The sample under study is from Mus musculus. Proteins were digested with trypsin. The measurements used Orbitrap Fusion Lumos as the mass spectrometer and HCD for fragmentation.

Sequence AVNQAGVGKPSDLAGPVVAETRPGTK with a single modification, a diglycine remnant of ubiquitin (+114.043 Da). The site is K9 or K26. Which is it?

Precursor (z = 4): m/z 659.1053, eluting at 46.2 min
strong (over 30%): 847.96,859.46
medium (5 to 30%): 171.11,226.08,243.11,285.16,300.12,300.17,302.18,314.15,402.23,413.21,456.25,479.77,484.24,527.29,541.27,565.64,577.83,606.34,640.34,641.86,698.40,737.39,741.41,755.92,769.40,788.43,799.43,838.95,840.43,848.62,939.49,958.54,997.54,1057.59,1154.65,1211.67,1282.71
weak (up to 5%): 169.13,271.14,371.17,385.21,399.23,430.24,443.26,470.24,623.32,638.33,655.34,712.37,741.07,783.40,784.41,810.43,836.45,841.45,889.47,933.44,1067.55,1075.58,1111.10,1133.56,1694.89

y8 at 859.46, y9 at 958.54 and y12 at 1211.67: consistent with K9, not with K26. The modification resides on K9; written in full, AVNQAGVGK[+114.0429]PSDLAGPVVAETRPGTK.

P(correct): 0.99
What each peak is: 847.96 y17^2, 859.46 y8, 958.54 y9, 1211.67 y12, 606.34 y12^2, 243.11 int(NQ), 788.43 y7, 1154.65 y11, 641.86 y13^2, 456.25 a5, 577.83 y11^2, 484.24 b5, 565.64 y17^3, 300.12 int(PSD), 300.17 int(GK[+114.0429]), 997.54 y19^2, 171.11 b2, 1282.71 y13, 698.40 y14^2, 413.21 b4, 799.43 y16^2, 755.92 y15^2, 939.49 b9, 402.23 y4, 314.15 int(NQA), 741.41 y22^3 iso1, 541.27 b6, 838.95 y17-H2O^2, 640.34 b7, 1057.59 y10, 479.77 y9^2, 285.16 b3, 1075.58 y21^2, 623.32 b7-NH3, 430.24 y8^2, 385.21 y4-NH3, 1111.10 y22^2, 741.07 y22^3, 371.17 int(NQAG), 399.23 int(VGK[+114.0429]), 1694.89 y17, 841.45 y8-H2O